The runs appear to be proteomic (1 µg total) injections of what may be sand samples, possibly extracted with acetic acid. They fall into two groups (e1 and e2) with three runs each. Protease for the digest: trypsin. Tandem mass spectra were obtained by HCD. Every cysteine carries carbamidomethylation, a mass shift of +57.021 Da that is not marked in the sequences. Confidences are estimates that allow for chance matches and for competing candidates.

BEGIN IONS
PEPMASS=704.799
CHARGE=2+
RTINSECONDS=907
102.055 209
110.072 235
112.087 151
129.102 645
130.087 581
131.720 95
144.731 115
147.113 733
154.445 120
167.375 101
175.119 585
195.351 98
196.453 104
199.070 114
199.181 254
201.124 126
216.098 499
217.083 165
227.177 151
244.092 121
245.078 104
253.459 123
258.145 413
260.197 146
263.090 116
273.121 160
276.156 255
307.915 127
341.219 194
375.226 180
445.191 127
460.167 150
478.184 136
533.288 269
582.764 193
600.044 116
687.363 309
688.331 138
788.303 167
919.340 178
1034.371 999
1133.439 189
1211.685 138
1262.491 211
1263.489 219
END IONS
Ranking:
  DEEREEMDVEK - 99%
Modifications: none | Chemical formula: C55H89N15O26S | Calculated mass: 1407.5824 Da | Matched intensity: 53% | Bond coverage: 6 of 10 | Measured neutral mass: 1407.583 Da | Order not shown by the fragments: D1-E2, E3-E6
Annotated peaks:
ion	m/z
b8	1034.371
y1	147.113
y1-H2O	129.102
y1-NH3	130.087
y2-H2O	258.145
y2	276.156
b10 isotope	1263.489
b10	1262.491
immonium E	102.055
y9²⁺	582.764
b9	1133.439
y3	375.226
b7	919.340
b6	788.303
a2	217.083
immonium R-NH3	112.087
b2	245.078